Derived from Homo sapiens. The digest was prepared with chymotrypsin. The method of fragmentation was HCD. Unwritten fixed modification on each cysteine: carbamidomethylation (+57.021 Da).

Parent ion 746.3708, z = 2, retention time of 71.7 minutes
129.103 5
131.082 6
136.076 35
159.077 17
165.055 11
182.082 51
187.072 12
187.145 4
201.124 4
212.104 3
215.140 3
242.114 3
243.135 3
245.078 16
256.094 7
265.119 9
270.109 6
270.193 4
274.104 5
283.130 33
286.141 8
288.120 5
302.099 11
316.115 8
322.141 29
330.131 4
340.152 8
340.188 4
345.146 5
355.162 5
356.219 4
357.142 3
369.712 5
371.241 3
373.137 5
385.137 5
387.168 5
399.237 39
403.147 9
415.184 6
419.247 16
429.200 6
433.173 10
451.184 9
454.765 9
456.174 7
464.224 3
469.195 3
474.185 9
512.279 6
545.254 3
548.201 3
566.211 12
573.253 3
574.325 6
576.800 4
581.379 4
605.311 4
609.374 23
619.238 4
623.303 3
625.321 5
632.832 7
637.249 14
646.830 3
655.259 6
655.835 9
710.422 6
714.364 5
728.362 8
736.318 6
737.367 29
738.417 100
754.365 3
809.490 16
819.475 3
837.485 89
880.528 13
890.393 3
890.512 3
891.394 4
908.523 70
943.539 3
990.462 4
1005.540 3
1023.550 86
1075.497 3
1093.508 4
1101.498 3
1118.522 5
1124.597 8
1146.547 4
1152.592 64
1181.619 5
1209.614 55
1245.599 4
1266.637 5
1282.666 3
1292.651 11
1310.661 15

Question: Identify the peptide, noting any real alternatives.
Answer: RIEPLEVADEGTY
Match confidence: confident, 99%
Could also be: -

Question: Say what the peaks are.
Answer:
131.082	internal GT-CO
136.076	imm. Y
159.077	internal GT
182.082	y1+
187.072	internal AD
215.140	internal IE-CO
243.135	internal IE
245.078	internal DE
265.119	y2-H2O+
270.109	internal EGT-H2O
270.193	b2+
283.130	y2+
286.141	internal VAD
288.120	internal EGT
302.099	internal DEG
316.115	internal ADE
322.141	y3-H2O+
340.152	y3+
340.188	internal IEP
369.712	b6++
371.241	a3+
373.137	internal ADEG
399.237	b3+
403.147	internal DEGT
415.184	internal EVAD
419.247	b7++
451.184	y4-H2O+
454.765	b8++
469.195	y4+
512.279	b9++
566.211	y5-H2O+
576.800	b10++
581.379	a5+
605.311	b11++
609.374	b5+
625.321	internal PLEVAD
637.249	y6-H2O+
646.830	b12-H2O++
655.259	y6+
655.835	b12++
710.422	a6+
736.318	y7-H2O+
737.367	prec-H2O++
738.417	b6+
809.490	a7+
819.475	b7-H2O+
837.485	b7+
880.528	a8+
890.512	b8-H2O+
908.523	b8+
1005.540	b9-H2O+
1023.550	b9+
1075.497	y10-H2O+
1093.508	y10+
1124.597	a10+
1152.592	b10+
1181.619	a11+
1209.614	b11+
1282.666	a12+
1292.651	b12-H2O+
1310.661	b12+